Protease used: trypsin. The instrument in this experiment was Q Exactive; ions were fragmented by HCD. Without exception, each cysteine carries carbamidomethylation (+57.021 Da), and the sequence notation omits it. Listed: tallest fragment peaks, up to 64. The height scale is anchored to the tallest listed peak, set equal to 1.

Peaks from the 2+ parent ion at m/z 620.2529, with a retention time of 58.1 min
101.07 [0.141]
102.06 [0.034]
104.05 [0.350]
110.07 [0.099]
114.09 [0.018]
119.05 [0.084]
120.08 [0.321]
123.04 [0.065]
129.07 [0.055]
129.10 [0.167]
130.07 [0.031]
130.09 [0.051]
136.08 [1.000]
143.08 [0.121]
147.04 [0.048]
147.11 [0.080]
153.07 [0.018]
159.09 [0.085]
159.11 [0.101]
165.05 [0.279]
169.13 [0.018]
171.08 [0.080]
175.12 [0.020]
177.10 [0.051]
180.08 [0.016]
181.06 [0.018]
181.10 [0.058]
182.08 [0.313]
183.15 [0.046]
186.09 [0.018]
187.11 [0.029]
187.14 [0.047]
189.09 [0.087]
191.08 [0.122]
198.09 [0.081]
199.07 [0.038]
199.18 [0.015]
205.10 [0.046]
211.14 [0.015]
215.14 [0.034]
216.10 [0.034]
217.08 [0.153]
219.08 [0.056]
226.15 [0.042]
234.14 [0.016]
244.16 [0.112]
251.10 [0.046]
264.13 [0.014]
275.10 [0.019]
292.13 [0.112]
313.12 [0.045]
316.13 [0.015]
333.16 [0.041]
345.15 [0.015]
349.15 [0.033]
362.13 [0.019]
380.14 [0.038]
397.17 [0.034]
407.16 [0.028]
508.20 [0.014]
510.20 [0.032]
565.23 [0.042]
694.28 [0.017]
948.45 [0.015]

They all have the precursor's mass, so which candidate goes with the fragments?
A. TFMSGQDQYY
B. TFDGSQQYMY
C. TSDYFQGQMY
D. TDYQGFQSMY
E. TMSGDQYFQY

D, sequence TDYQGFQSMY. Totals of matched b and y ions: 1 for A, 3 for B, 3 for C, 6 for D and 1 for E.

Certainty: near certain
Fragment assignments:
m/z 101.07: immonium Q
m/z 104.05: immonium M
m/z 120.08: immonium F
m/z 136.08: immonium Y
m/z 177.10: internal GF-CO
m/z 182.08: y1
m/z 186.09: internal QG
m/z 189.09: a2
m/z 191.08: internal SM-CO
m/z 198.09: internal QS-H2O
m/z 199.07: b2-H2O
m/z 205.10: internal GF
m/z 216.10: internal QS
m/z 217.08: b2
m/z 219.08: internal SM
m/z 264.13: internal YQ-CO
m/z 292.13: internal YQ
m/z 313.12: y2
m/z 333.16: internal QGF
m/z 349.15: internal YQG
m/z 362.13: b3-H2O
m/z 380.14: b3
m/z 407.16: internal DYQ
m/z 508.20: b4
m/z 510.20: y4-H2O
m/z 565.23: b5
m/z 694.28: b6-H2O